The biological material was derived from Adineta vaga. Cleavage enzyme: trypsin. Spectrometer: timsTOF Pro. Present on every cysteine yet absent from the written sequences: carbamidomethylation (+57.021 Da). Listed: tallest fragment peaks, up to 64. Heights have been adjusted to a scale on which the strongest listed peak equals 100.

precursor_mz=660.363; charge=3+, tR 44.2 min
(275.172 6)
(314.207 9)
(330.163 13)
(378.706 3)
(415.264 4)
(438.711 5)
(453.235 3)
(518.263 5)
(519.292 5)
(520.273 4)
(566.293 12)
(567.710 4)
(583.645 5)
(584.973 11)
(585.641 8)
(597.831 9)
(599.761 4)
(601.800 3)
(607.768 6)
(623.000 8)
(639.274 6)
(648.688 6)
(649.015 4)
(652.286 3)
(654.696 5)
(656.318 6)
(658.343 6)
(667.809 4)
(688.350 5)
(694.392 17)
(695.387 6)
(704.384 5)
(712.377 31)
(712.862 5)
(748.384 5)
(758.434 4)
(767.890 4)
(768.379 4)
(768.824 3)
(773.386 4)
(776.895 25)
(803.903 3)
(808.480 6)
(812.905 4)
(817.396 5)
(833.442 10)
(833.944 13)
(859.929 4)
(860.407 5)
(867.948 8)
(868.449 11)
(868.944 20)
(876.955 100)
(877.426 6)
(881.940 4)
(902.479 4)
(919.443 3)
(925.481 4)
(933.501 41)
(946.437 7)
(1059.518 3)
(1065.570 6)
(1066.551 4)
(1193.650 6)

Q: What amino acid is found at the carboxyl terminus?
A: It is lysine (K).

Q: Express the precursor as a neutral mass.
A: 1978.067 Da, found by subtracting 1.00728 from the m/z and multiplying the difference by 3.

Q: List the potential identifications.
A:
- LLSLETEKEELKQYQK 0.99

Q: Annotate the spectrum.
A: y2+ (275.172), y4+ (566.293), y5+ (694.392), y8+ (1065.570), y9+ (1193.650), y11++ (712.377), y12++ (776.895), y13++ (833.442), y14++ (876.955), y14+++ (584.973), y15++ (933.501), b3+ (314.207), y12-H2O++ (767.890), y12-NH3++ (768.379), y14-H2O++ (867.948), y14-NH3++ (868.449), parent-NH3+++ (654.696), y13++ isotope (833.944), y14-NH3++ isotope (868.944)